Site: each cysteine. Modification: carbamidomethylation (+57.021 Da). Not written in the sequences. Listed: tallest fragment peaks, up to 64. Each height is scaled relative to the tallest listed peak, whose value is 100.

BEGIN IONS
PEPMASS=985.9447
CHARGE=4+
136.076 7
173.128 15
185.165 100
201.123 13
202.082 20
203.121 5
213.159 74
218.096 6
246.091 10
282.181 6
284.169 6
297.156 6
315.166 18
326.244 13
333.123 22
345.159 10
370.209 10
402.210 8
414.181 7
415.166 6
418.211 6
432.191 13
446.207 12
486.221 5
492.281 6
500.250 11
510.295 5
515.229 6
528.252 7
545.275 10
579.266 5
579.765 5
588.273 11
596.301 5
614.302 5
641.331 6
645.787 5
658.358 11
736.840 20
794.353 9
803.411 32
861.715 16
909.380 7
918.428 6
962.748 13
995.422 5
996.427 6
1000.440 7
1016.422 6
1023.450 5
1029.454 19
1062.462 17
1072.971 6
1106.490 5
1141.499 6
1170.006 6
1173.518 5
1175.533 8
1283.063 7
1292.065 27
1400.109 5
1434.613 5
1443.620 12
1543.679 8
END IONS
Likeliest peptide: VILSNMVSISSEPFGHLVDDDDIS(+79.97)DQEDHR(+10.01)SEEK(+8.01) [very high]
Calculated monoisotopic mass: 3939.7477 Da | Error: +0.5 ppm | Share of listed intensity explained: 72% | Bonds covered: 7 of 33 | From protein: EARP and GARP complex-interacting protein 1 (EIPR1, Q53HC9) | Protein positions: 297-330 | Species: Homo sapiens
What each peak is:
mz,ion
173.13,int LS-CO
185.17,a2
201.12,int LS
202.08,int SN
213.16,b2
218.10,int NM-CO
246.09,int NM
284.17,y2
297.16,int LSN-H2O
315.17,int LSN
326.24,b3
333.12,int SNM
345.16,int NMV
402.21,y6²⁺
432.19,int SNMV
446.21,int LSNM
510.30,b5-NH3
579.27,y9-H2O²⁺
579.77,y9-NH3²⁺
588.27,y9²⁺
641.33,b6-NH3
645.79,y10²⁺
658.36,b6
736.84,y12-H3PO4²⁺
794.35,y13-H3PO4²⁺
803.41,y6
909.38,y15-H3PO4²⁺
1016.42,y17-H3PO4²⁺
1072.97,y18-H3PO4²⁺
1141.50,y19-H3PO4²⁺
1170.01,y20-H3PO4²⁺
1175.53,y9
1292.07,y22-H3PO4²⁺
1400.11,y24-H3PO4²⁺
1443.62,y25-H3PO4²⁺
1543.68,y27-H3PO4²⁺

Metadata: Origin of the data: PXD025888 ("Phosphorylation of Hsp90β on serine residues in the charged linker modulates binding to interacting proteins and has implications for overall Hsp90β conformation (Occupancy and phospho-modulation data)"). Sample organism: Homo sapiens. Instrument used: Orbitrap Fusion.